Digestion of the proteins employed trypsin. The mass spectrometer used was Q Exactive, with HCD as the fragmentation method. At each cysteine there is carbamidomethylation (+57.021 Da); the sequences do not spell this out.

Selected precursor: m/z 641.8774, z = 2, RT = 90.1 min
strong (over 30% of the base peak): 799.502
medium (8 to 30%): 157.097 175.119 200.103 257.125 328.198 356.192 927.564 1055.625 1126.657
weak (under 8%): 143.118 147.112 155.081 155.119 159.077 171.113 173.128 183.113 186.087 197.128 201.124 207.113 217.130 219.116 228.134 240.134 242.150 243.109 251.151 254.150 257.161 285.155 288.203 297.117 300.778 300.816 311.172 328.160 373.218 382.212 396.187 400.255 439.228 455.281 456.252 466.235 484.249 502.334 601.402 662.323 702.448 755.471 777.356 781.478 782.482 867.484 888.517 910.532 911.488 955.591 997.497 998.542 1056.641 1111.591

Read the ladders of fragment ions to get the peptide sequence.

A neutral mass of 1281.740 Da follows from the precursor at m/z 641.8774 with charge 2+.

The y ions, taken from the C-terminus, build up from water plus a proton (19.018):
y1 175.119: +156.101 = R
y2 288.203: +113.084 = L/I
y4 502.334: +214.131 = perhaps L/I + T (order unknown)
y5 601.402: +99.068 = V
y6 702.448: +101.046 = T
y7 799.502: +97.054 = P
y8 927.564: +128.062 = Q
y? 1055.625: +128.061 = perhaps Q, or A + G (order unknown)
y? 1126.657: +71.032 = A
From: last y ion; to: whole peptide (MH+); difference: 156.09 = perhaps R, or G + V (order unknown)

b series, read from the N-terminus, starting from a proton (1.007):
b? 157.097: +156.090 = perhaps R, or G + V (order unknown)
b? 228.134: +71.037 = A
b? 285.155: +57.021 = G
b? 356.192: +71.037 = A
b? 484.249: +128.057 = Q

The steps fix {156.090}AGAQPTV{214.131}LR, where a mass stands for residues that they leave open. Mass does not tell L from I, so L stands for either.

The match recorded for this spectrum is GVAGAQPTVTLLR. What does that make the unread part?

156.090 Da is GV, whose residues add up to 156.090.
214.131 Da is TL, whose residues add up to 214.132.
Whole peptide: calculated 1281.740 Da, measured 1281.740.

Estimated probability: 0.99
What each peak is: 799.502 is y7, 927.564 is y8, 157.097 is b2, 200.103 is AQ internal, 1055.625 is y10, 175.119 is y1, 257.125 is GAQ internal, 328.198 is a5, 1126.657 is y11, 356.192 is b5, 183.113 is TV-H2O internal, 502.334 is y4, 910.532 is y8-NH3, 285.155 is b4, 328.160 is AGAQ internal, 257.161 is a4, 228.134 is b3, 288.203 is y2, 400.255 is y7^2, 201.124 is TV internal, 702.448 is y6, 171.113 is VA internal, 143.118 is VA-CO internal, 173.128 is TV-CO internal, 484.249 is b6, 782.482 is y7-NH3, 455.281 is y8-H2O^2, 601.402 is y5